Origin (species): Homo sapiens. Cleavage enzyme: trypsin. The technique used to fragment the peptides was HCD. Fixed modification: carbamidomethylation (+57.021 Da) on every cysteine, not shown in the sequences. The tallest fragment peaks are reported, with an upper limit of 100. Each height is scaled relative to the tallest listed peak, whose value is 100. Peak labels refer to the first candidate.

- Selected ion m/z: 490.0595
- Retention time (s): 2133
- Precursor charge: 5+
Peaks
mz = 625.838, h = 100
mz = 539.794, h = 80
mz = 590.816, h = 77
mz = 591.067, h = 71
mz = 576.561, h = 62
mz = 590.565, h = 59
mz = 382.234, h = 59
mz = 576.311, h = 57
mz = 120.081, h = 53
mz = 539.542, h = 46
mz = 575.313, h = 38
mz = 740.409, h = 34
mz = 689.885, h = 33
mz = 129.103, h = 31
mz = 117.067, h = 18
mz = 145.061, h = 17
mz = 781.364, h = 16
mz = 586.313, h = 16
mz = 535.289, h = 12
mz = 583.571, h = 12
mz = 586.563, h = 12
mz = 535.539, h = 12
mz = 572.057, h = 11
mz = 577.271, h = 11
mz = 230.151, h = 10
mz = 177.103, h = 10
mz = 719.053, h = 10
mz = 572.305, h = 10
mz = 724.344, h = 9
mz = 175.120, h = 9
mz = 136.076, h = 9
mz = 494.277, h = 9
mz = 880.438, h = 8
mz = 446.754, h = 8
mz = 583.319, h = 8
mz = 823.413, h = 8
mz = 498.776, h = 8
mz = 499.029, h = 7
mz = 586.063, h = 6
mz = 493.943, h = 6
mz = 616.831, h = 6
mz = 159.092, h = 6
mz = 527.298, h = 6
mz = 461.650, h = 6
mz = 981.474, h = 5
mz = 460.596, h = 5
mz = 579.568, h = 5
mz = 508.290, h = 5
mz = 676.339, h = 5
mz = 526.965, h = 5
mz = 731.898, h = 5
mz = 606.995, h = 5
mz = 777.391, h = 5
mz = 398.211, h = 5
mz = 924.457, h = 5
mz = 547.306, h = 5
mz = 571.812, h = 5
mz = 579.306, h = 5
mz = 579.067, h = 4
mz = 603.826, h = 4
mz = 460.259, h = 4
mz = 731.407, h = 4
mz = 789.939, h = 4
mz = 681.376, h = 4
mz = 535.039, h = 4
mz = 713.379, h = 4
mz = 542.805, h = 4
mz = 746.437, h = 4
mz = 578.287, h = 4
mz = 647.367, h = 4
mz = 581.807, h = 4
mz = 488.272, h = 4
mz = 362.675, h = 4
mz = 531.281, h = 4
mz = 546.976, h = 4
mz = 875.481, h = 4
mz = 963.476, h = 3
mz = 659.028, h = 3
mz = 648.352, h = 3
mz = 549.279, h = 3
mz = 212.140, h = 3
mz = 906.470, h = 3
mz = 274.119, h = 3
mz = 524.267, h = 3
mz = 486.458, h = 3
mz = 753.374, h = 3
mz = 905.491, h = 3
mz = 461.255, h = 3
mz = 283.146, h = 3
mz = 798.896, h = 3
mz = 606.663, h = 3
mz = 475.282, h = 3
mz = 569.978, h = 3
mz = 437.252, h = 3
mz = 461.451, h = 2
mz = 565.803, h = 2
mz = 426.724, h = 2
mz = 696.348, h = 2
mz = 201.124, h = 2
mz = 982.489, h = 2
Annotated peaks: y1 +R = 175.120, y3 +VY = 437.252, y4 +A = 508.290, y6^2+ +VR = 382.234, y7^2+ +E = 446.754, y8^2+ +W = 539.794, y9^2+ +A = 575.313, y10^2+ +T = 625.838, y11^2+ +K = 689.885, y11^3+ = 460.259, y12^2+ +T = 740.409, y12^3+ = 493.943, y13^2+ +V = 789.939, y13^3+ = 526.965, y14^3+ +E = 569.978, y17^3+ +YRQ = 719.053, b2 +SG = 145.061, y5-NH3 = 647.367, y6-NH3 = 746.437, y7-NH3 = 875.481, y8-NH3^2+ = 531.281, y10-H2O^2+ = 616.831, y11-NH3^2+ = 681.376, y12-H2O^2+ = 731.407, y12-NH3^2+ = 731.898, b3-H2O = 274.119, b12-NH3^2+ = 676.339, a2 = 117.067, parent-H2O^5+ = 486.458, internal VT = 201.124, internal TK-H2O = 212.140, internal TK = 230.151, internal GFYR = 524.267, internal YRQE = 577.271, imm. F = 120.081, imm. Y = 136.076, imm. W = 159.092, y11^3+ isotope = 460.596, y12^3+ isotope = 494.277, y13^3+ isotope = 527.298
Proposed sequence: SGFYRQEVTKTAWEVRAVYR
Est. probability: 99%
Mods: none
Elemental formula: C111H168N32O31
Calculated monoisotopic mass: 2445.2553 Da
Precursor mass error: +2.4 ppm
Bond coverage: 14 of 19
Protein match: Mitogen-activated protein kinase 12 (MAPK12, P53778)
Species: Homo sapiens
Order not shown by the fragments: S1-G2, Y4-Q6, V15-R16, V18-Y19